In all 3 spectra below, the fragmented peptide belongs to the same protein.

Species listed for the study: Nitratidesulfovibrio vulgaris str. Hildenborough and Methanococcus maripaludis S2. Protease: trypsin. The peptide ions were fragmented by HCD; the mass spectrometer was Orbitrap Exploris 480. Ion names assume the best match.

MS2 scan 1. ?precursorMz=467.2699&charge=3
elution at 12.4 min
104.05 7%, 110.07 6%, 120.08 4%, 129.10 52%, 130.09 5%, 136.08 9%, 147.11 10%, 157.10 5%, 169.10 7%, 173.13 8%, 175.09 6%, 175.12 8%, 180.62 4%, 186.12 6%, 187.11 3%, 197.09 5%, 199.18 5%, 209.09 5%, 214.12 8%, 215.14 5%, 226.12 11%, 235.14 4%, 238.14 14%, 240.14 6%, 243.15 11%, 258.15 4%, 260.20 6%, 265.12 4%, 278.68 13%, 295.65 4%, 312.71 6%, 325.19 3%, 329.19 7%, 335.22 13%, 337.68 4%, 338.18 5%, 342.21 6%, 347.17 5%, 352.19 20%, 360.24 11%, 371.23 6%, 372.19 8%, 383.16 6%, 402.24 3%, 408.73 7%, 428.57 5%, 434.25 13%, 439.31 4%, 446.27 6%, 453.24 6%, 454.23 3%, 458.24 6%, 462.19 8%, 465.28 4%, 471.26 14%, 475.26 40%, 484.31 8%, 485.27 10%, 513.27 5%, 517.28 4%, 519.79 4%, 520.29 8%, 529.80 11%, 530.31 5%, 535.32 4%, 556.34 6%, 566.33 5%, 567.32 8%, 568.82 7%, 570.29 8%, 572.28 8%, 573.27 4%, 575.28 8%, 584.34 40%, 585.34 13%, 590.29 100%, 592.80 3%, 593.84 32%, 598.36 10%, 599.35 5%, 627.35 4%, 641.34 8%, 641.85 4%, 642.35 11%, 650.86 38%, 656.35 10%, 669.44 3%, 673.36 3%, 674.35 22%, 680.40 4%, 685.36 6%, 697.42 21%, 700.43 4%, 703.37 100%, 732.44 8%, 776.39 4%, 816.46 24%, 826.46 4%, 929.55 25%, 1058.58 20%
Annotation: y1-H2O+ = 129.10, y1-NH3+ = 130.09, y1+ = 147.11, y3++ = 180.62, a2+ = 186.12, y2-NH3+ = 187.11, b2-NH3+ = 197.09, b2+ = 214.12, y4++ = 238.14, internal KE-H2O = 240.14, internal NK = 243.15, internal KE = 258.15, y5++ = 295.65, b3-NH3+ = 325.19, b3+ = 342.21, y6++ = 352.19, y3+ = 360.24, internal KEL = 371.23, internal NKE = 372.19, y7++ = 408.73, y11+++ = 434.25, b4-H2O+ = 453.24, b4-NH3+ = 454.23, y4-NH3+ = 458.24, y8++ = 465.28, b4+ = 471.26, y4+ = 475.26, internal KELI = 484.31, y9++ = 529.80, b5-H2O+ = 566.33, b5-NH3+ = 567.32, y5-H2O+ = 572.28, y5-NH3+ = 573.27, b5+ = 584.34, y5+ = 590.29, y10++ = 593.84, b11++ = 627.35, y11-H2O++ = 641.85, y11-NH3++ = 642.35, y11++ = 650.86, b6-NH3+ = 680.40, y6-H2O+ = 685.36, b6+ = 697.42, y6+ = 703.37, y7+ = 816.46, y8+ = 929.55, y9+ = 1058.58
Best match: VNKELIIDDRGK
Conf.: very strong
Other contenders: nothing close

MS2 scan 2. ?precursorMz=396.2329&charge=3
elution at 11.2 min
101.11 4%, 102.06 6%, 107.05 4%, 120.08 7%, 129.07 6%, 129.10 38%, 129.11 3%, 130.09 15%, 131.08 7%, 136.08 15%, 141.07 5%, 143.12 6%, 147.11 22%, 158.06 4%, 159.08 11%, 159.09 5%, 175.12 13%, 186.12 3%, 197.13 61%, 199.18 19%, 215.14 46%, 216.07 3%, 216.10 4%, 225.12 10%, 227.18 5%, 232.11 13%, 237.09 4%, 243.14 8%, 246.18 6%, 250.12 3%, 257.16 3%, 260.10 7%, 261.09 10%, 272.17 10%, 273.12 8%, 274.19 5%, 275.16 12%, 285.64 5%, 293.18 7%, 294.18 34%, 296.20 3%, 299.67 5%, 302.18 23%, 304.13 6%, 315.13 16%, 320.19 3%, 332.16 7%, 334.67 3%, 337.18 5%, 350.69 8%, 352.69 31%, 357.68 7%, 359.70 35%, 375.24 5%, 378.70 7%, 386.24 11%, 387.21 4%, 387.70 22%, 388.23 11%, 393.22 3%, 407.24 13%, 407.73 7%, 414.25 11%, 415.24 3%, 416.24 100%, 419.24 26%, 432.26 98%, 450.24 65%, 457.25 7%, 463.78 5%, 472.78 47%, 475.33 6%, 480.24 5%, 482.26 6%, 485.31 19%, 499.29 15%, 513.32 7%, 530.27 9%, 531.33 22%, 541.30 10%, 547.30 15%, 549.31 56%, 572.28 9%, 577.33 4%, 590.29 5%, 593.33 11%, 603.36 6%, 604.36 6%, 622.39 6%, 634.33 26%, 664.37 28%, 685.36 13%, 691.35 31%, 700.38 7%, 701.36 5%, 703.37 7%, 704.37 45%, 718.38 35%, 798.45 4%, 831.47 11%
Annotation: immonium K = 101.11, a1+ = 102.06, y1-H2O+ = 129.10, immonium R = 129.11, y1-NH3+ = 130.09, y1+ = 147.11, a2+ = 215.14, b2-H2O+ = 225.12, b2+ = 243.14, y5-H2O++ = 293.18, y5++ = 302.18, y6-H2O++ = 350.69, y6++ = 359.70, y7-H2O++ = 407.24, y7-NH3++ = 407.73, y7++ = 416.24, internal DRGK = 457.25, y8-H2O++ = 463.78, y8++ = 472.78, y5+ = 603.36, y6-H2O+ = 700.38, y6-NH3+ = 701.36, y6+ = 718.38, y7+ = 831.47
Best match: ELIIDDRGKK
Conf.: very strong
Other contenders: nothing close
Probable second peptide in the scan: TGSQFPR/2 at m/z 396.71, with b2+ = 159.08, y1+ = 175.12, y2+ = 272.17, y3+ = 419.24, y4+ = 547.30, y5+ = 634.33, y6+ = 691.35

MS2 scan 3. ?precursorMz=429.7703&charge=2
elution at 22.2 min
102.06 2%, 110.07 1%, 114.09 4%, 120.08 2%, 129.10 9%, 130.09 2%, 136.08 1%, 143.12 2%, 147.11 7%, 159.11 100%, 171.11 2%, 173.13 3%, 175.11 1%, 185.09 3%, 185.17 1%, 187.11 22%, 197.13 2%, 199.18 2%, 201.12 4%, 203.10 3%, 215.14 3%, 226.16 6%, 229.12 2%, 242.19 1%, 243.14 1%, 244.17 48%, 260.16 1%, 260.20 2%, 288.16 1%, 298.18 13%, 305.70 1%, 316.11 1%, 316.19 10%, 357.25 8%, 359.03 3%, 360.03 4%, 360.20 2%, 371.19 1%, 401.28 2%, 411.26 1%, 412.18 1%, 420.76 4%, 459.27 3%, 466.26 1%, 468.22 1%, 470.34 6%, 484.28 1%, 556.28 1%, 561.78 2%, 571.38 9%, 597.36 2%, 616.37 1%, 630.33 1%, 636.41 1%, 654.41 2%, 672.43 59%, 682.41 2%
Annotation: y1-H2O+ = 129.10, y1-NH3+ = 130.09, y1+ = 147.11, a2+ = 159.11, internal VT-CO = 173.13, internal TT-CO = 175.11, internal TT-H2O = 185.09, b2+ = 187.11, internal TL-H2O = 197.13, internal VT = 201.12, internal TT = 203.10, internal TL = 215.14, y2-H2O+ = 226.16, y2+ = 244.17, a3+ = 260.16, b3+ = 288.16, internal TTL-H2O = 298.18, internal TTL = 316.19, y3+ = 357.25, b4-H2O+ = 371.19, parent-H2O++ = 420.76, y4+ = 470.34, b5-H2O+ = 484.28, y5+ = 571.38, b6-H2O+ = 597.36, y6-H2O+ = 654.41, y6+ = 672.43
Best match: SVTTLLPK
Conf.: very strong
Other contenders: nothing close

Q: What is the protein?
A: SAM (And some other nucleotide) binding motif (MMP1375, Q6LXH6, Methanococcus maripaludis).

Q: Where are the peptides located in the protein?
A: VNKELIIDDRGK (2-13), ELIIDDRGKK (5-14), SVTTLLPK (67-74).

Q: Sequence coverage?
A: Out of 292 residues, 21; that is 7%.